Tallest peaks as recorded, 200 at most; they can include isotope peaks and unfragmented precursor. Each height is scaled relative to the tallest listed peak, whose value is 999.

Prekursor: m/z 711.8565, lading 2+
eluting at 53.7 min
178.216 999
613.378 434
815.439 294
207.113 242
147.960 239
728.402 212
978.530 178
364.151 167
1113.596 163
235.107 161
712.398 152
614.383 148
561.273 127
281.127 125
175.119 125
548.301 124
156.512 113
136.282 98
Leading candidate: AYEMLSDPVK[GG]R
Reliability: 99%
Molecular formula: C61H99N17O20S
Calculated mass: 1421.6973 Da
Backbone bonds with an ion: 6 of 10
Taxon: Homo sapiens
Precursor neutral mass: 1421.698 Da
Order not shown by the fragments: A1-Y2, M4-L5, P8-K10
Ions assigned: 175.119 is y1+; 207.113 is a2+; 235.107 is b2+; 364.151 is b3+; 613.378 is y4+; 614.383 is y4+ isotope; 728.402 is y5+; 815.439 is y6+

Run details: The material is from Homo sapiens. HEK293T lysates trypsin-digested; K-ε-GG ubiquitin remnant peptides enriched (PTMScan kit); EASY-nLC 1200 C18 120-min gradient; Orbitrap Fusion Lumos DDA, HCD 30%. The sample: strain: HEK293T; material: cells; genotype: mysterin RING finger and ATPase mutant (H4014N/K2426A/K2775A) overexpression; extract: K-ε-GG ubiquitin remnant peptide enrichment. Digested with trypsin. The measurements used Orbitrap Fusion Lumos as the mass spectrometer and HCD for fragmentation.